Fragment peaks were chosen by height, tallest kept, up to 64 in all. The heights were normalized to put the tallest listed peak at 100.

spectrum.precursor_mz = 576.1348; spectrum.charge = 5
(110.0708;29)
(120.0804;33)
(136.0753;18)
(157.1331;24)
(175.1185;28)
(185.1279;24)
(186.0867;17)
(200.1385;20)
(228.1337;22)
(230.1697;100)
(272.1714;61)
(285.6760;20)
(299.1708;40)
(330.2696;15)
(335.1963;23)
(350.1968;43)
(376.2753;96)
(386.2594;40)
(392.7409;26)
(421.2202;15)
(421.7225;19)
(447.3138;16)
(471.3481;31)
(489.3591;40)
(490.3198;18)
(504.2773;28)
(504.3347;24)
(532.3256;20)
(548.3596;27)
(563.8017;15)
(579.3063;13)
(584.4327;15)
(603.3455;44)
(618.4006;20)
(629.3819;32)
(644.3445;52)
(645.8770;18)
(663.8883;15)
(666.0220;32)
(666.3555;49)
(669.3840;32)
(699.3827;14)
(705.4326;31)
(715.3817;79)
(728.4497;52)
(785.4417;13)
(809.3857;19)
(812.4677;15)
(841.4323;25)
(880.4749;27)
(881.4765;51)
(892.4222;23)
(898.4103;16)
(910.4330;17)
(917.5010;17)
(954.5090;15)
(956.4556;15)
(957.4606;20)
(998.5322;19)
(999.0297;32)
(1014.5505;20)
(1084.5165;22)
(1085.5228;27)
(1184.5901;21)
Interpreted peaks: 110.07 = imm. H; 157.13 = a2; 175.12 = y1; 185.13 = b2; 230.17 = intact tag; 299.17 = b3; 335.20 = y5²⁺; 421.22 = y7²⁺; 532.33 = y4; 669.38 = y5; 841.43 = y7; 956.46 = y8; 1084.52 = y9; 1085.52 = y9 13C
Matches:
- IANLLK(+229.16)PDK(+229.16)EIVQDGDHMIIR (prob. 90%)
Molecular formula: C122[13C]8H220N32[15N]2O36S | Monoisotopic mass: 2875.6359 Da | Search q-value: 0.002 | Observed mass: 2875.638 Da | Order not fixed by the main ion series: I1-A2, L4-V12, G15-D16, M18-I20

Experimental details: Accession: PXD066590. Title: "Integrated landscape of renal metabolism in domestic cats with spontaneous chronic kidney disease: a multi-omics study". The origin of the sample is Felis catus. Conditions of this sample: material: kidney cortex. The peptides come from proteins digested with trypsin. Spectra were acquired on Orbitrap Fusion Lumos.